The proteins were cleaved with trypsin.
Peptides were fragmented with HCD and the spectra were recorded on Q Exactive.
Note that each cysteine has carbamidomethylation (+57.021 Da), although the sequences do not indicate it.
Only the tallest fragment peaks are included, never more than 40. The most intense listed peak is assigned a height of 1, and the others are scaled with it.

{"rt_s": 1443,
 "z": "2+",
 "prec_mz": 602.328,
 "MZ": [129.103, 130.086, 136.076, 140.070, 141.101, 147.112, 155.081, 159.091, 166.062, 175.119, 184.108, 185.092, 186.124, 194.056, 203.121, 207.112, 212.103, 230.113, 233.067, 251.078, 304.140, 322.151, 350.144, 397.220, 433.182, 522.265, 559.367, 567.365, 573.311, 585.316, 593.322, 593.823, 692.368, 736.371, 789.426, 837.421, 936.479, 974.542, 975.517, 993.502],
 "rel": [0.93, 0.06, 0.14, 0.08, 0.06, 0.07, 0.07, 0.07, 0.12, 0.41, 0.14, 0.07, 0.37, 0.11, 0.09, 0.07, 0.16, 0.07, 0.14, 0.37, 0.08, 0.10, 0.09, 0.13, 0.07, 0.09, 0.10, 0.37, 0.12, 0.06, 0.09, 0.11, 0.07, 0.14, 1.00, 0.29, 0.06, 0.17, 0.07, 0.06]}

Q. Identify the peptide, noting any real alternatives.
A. QTGKPGIFAER (confidence 99%)

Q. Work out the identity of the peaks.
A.
  175.119 y_1
  212.103 b_2-H2O
  230.113 b_2
  397.220 b_4-H2O
  522.265 y_4
  593.322 p-H2O++
  593.823 p-H2O++ M+1
  692.368 y_6
  789.426 y_7
  974.542 y_9

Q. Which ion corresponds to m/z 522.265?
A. The peak at m/z 522.265 belongs to y_4, i.e. the last 4 residues (FAER), charge 1+.

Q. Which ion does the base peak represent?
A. The annotation at m/z 789.426 is y_7, which stands for the last 7 residues (PGIFAER), charge 1+.

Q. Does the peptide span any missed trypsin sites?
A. Missed sites: 0.